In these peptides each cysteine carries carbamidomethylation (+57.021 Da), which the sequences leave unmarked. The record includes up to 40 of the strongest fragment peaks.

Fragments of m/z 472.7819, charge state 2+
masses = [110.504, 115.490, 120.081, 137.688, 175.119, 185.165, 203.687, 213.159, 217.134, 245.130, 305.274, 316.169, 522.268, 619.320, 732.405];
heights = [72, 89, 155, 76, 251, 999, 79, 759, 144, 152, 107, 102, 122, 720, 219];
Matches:
- LVLPFAER | confident, 99%
Molecular formula: C45H73N11O11; Monoisotopic mass: 943.5491 Da; Precursor mass error: +0.2 ppm; Explained intensity: 87%; Bond coverage: 4 of 7; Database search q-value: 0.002; Order taken from the database: L1-V2, F5-E7
Fragment annotation: y1 at 175.119, y4 at 522.268, y5 at 619.320, y6 at 732.405, b2 at 213.159, a2 at 185.165, int. PF-CO at 217.134, int. PF at 245.130, imm. F at 120.081

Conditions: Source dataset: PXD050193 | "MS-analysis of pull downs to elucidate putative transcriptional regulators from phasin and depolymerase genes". Species of origin: Cupriavidus necator H16. Sample details: strain: Re2058/pCB113 (derived from H16); material: promoter pull-down eluate from crude protein extract; medium: mineral salts medium with canola oil and urea; treatment: promoter DNA pull-down. Proteins were proteolysed with trypsin. Data were collected on Q Exactive HF. The software merged each recognised isotope cluster into one peak at charge 1.